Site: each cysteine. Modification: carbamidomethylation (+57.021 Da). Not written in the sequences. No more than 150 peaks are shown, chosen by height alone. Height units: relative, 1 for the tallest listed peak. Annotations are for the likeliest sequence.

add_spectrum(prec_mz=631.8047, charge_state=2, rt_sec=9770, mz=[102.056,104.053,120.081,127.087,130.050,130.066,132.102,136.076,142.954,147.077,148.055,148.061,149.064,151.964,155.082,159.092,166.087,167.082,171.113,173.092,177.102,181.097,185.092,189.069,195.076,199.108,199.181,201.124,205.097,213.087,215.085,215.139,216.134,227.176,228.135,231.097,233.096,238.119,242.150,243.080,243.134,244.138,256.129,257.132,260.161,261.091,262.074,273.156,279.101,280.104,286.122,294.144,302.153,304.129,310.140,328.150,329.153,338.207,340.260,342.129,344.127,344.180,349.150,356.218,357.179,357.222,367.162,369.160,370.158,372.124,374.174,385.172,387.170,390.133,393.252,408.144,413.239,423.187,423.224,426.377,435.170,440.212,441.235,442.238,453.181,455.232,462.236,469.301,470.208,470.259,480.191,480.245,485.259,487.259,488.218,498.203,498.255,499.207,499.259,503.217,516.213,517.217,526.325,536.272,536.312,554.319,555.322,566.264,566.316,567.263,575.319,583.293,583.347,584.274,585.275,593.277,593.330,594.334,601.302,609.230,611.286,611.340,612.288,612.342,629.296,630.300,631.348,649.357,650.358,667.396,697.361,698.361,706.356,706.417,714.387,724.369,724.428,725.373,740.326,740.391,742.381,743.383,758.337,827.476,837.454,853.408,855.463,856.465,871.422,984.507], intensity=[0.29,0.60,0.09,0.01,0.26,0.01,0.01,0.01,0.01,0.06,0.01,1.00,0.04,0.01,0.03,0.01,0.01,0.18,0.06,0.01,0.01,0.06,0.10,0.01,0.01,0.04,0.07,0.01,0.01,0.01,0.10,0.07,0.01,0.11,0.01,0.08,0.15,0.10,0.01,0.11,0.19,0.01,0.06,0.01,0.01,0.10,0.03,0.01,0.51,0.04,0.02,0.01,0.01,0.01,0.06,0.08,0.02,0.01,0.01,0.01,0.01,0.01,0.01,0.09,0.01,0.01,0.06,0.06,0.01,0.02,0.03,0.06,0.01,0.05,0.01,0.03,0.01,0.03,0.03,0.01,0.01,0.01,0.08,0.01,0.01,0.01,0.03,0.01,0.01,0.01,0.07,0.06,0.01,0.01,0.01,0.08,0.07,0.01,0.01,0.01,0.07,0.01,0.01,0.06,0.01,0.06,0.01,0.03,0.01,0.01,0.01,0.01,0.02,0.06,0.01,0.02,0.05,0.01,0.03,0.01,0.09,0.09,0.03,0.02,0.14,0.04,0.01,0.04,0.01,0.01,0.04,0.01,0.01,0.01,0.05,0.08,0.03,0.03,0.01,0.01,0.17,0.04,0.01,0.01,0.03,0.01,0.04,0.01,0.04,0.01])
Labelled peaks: 148.061 (y1 +E) | 279.101 (y2 +M) | 408.144 (y3 +E) | 189.069 (b2 +MG) | 286.122 (b3 +P) | 387.170 (b4 +T) | 516.213 (b5 +E) | 629.296 (b6 +L) | 742.381 (b7 +L) | 855.463 (b8 +I) | 984.507 (b9 +E) | 130.050 (y1-18) | 261.091 (y2-18) | 390.133 (y3-18) | 503.217 (y4-18) | 369.160 (b4-18) | 498.203 (b5-18) | 611.286 (b6-18) | 724.369 (b7-18) | 837.454 (b8-18) | 488.218 (a5) | 601.302 (a6) | 714.387 (a7) | 827.476 (a8) | 127.087 (int(GP-28)) | 155.082 (int(GP)) | 171.113 (int(PT-28)) | 181.097 (int(PT-18)) | 199.108 (int(PT)) | 199.181 (int(LL-28)) | 213.087 (int(TE-18)) | 215.139 (int(EL-28)) | 227.176 (int(LL)) | 231.097 (int(TE)) | 238.119 (int(GPT-18)) | 243.134 (int(EL)) | 256.129 (int(GPT)) | 310.140 (int(PTE-18)) | 328.150 (int(PTE)) | 338.207 (int(ELL-18)) | 340.260 (int(LLI)) | 344.180 (int(TEL)) | 356.218 (int(ELL)) | 374.174 (int(IEM)) | 385.172 (int(GPTE)) | 441.235 (int(PTEL)) | 469.301 (int(ELLI)) | 487.259 (int(LIEM)) | 554.319 (int(PTELL)) | 102.056 (immonium E) | 104.053 (immonium M) | 149.064 (y1 13C) | 244.138 (int(EL) 13C) | 257.132 (int(GPT) 13C) | 280.104 (y2 13C) | 329.153 (int(PTE) 13C) | 357.222 (int(ELL) 13C) | 442.238 (int(PTEL) 13C) | 499.207 (b5-18 13C) | 517.217 (b5 13C) | 555.322 (int(PTELL) 13C) | 612.288 (b6-18 13C) | 630.300 (b6 13C) | 725.373 (b7-18 13C) | 743.383 (b7 13C) | 856.465 (b8 13C)
Best match: MGPTELLIEME
Assignment confidence: 99%
Molecular formula: C54H91N11O19S2
Precursor mass error: +1.1 ppm
Intensity explained: 71%
Backbone bonds with an ion: 9 of 10
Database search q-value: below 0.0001
Protein: Fibrinogen beta chain (FGB, P02675)
Residues: 335-345
Neutral mass: 1261.595 Da
Specificity: one end was not made by the enzyme
Stretches of unproven order: M1-G2

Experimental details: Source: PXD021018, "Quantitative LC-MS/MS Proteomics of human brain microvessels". The sample under study is from Homo sapiens. Experimental condition: material: brain microvessels; extract: tryptic peptides (FASP). Proteins were digested with trypsin. The instrument in this experiment was Q Exactive HF; ions were fragmented by HCD.